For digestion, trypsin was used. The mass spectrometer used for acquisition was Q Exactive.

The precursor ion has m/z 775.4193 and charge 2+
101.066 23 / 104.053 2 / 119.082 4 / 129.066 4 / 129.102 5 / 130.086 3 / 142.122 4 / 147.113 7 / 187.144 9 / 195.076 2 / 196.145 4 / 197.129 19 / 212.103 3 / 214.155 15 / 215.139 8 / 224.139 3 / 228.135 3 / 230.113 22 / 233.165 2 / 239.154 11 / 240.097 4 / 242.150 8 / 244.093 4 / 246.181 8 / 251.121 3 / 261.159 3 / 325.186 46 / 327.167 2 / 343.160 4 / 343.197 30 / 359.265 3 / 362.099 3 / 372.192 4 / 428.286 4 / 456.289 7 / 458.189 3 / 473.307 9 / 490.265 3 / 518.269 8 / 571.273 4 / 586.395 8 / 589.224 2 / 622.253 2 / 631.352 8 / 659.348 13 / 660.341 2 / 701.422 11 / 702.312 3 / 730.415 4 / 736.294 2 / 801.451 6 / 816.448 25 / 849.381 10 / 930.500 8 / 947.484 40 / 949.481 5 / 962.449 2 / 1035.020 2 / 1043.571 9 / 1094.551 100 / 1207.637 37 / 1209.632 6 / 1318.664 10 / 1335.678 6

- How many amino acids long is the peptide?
  Its length is 13 residues.

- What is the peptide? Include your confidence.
  ITQIFMDDLNIVK
Confidence: 0.99
Lower-ranked matches: -

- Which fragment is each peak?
  104.053 imm. M
129.102 y1-H2O
130.086 y1-NH3
147.113 y1
187.144 a2
197.129 b2-H2O
212.103 int. TQ-H2O
214.155 int. QI-CO
215.139 b2
228.135 int. LN
230.113 int. TQ
233.165 int. IF-CO
242.150 int. QI
246.181 y2
261.159 int. IF
325.186 b3-H2O
343.160 int. DLN
343.197 b3
359.265 y3
362.099 int. MDD
458.189 int. DDLN
473.307 y4
490.265 int. TQIF
586.395 y5
659.348 y11-H2O^2
701.422 y6
816.448 y7
947.484 y8
1094.551 y9
1207.637 y10
1318.664 y11-NH3